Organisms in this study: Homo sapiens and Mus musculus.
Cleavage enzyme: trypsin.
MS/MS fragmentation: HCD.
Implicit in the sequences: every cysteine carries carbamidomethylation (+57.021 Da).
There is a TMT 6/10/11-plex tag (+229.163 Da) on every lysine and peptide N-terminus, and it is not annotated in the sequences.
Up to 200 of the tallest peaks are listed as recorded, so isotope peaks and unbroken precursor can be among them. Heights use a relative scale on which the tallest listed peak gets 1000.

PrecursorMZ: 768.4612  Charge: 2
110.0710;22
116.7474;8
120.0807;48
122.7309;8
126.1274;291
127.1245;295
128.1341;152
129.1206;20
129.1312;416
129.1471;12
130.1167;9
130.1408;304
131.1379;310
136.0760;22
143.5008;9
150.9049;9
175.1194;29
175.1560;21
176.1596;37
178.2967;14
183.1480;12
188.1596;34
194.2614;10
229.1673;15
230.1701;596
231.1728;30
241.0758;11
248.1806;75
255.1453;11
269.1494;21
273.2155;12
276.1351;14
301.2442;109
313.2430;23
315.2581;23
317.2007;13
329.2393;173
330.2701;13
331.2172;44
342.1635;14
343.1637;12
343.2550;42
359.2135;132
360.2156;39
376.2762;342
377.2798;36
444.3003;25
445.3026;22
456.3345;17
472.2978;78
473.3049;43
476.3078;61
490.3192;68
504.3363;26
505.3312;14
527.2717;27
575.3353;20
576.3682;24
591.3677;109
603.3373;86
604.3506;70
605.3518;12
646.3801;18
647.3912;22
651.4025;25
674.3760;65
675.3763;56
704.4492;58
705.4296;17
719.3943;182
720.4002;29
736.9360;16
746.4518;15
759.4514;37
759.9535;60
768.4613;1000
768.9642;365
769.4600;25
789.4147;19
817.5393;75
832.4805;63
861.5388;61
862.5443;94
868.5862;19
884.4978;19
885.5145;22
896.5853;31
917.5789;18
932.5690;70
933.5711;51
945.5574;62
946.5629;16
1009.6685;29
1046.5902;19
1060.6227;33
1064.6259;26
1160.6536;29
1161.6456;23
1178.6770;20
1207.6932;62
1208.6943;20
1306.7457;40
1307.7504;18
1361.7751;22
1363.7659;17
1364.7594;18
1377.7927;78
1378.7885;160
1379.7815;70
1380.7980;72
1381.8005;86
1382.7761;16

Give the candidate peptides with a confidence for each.
1. VFQDLLTNK, probability 0.99

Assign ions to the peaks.
120.0807 is immonium F, 126.1274 is reporter, 127.1245 is reporter, 128.1341 is reporter, 129.1312 is reporter, 130.1408 is reporter, 131.1379 is reporter, 230.1701 is intact tag, 231.1728 is intact tag isotope, 301.2442 is a1, 329.2393 is b1, 376.2762 is y1, 377.2798 is y1 isotope, 476.3078 is b2, 490.3192 is y2, 576.3682 is a3, 591.3677 is y3, 604.3506 is y8++, 704.4492 is y4, 719.3943 is b4, 720.4002 is b4 isotope, 759.9535 is prec-NH3++, 768.4613 is prec++, 768.9642 is prec++ isotope, 769.4600 is prec++ 2nd isotope, 817.5393 is y5, 832.4805 is b5, 932.5690 is y6, 933.5711 is y6 isotope, 945.5574 is b6, 946.5629 is b6 isotope, 1060.6227 is y7, 1160.6536 is b8, 1207.6932 is y8, 1208.6943 is y8 isotope

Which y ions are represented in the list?
y1, y2, y3, y4, y5, y6, y7 and y8.

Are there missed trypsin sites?
Missed sites: 0.

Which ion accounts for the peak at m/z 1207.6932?
The peak at m/z 1207.6932 belongs to y8, i.e. the last 8 residues (FQDLLTNK), charge 1+.